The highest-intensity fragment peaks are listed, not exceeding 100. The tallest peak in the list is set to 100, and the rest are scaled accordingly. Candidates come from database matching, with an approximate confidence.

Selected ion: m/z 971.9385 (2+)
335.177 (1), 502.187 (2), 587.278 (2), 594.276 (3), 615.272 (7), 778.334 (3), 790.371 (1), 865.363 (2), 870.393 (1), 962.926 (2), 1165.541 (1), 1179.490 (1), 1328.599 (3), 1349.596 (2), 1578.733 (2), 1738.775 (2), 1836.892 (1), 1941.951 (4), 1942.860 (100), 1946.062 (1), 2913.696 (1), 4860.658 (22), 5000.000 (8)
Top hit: GFC(cam)HLYSGQEAVC(cam)VGMK
Confidence in the match: 0.99
Mods: carbamidomethylation on C3 and carbamidomethylation on C13 | Molecular formula: C83H127N23O25S3 | Calculated monoisotopic mass: 1941.8536 Da | Error: +4.6 ppm | Share of listed intensity explained: 77% | Residues whose order the peaks leave open: G1-F2, G8-E10, A11-V12, C13-V14, G15-K17
Annotated peaks: [(1942.860, "parent"), (615.272, "b5"), (594.276, "y5"), (778.334, "b6"), (1328.599, "y12"), (1738.775, "y15"), (502.187, "b4"), (1578.733, "y14"), (587.278, "a5"), (962.926, "parent-18^2"), (865.363, "b7"), (1349.596, "b12"), (1165.541, "y11"), (1179.490, "b10"), (335.177, "y3")]

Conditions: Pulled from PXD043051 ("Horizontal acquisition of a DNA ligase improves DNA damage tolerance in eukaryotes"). The sample was taken from Adineta vaga. The sample: material: whole animal soluble protein extract. Proteins were proteolysed with trypsin. The instrument was timsTOF Pro.